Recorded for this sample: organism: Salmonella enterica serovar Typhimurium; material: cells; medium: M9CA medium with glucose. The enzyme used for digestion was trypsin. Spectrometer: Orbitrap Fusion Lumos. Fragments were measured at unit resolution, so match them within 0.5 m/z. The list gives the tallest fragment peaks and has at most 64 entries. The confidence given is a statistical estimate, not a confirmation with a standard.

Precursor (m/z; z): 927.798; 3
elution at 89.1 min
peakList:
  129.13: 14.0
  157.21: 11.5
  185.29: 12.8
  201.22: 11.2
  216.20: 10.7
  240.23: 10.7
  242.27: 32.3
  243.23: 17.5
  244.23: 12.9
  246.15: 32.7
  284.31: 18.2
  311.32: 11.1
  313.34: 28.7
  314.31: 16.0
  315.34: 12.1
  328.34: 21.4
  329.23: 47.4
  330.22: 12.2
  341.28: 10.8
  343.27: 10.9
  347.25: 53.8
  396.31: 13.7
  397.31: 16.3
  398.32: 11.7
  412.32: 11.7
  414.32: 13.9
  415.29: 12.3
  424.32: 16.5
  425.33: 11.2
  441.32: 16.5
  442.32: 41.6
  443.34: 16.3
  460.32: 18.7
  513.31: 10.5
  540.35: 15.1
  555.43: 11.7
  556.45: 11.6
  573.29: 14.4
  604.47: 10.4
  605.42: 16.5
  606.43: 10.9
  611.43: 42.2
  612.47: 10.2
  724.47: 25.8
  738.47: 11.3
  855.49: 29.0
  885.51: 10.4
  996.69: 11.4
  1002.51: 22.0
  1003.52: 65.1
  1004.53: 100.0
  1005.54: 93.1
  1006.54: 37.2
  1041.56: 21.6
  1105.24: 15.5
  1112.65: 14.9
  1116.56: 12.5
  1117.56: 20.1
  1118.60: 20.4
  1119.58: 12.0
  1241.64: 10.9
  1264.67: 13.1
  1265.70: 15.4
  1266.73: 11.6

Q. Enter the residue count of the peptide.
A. 25 residues long.

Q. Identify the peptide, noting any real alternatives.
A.
  MNTILAQQIANEGGVEAWMIAQQHK: very strong

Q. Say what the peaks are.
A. 284.31 y2 +HK | 412.32 y3 +Q | 540.35 y4 +Q | 611.43 y5 +A | 724.47 y6 +I | 855.49 y7 +M | 1041.56 y8 +W | 1112.65 y9 +A | 1241.64 y10 +E | 1105.24 y20 2+ | 246.15 b2 +MN | 347.25 b3 +T | 460.32 b4 +I | 573.29 b5 +L | 129.13 y1-H2O | 329.23 b3-H2O | 442.32 b4-H2O | 555.43 b5-H2O | 443.34 b4-H2O isotope | 612.47 y5 isotope

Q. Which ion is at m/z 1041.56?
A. Peak m/z 1041.56 -> y8: the last 8 residues (WMIAQQHK), charge 1+.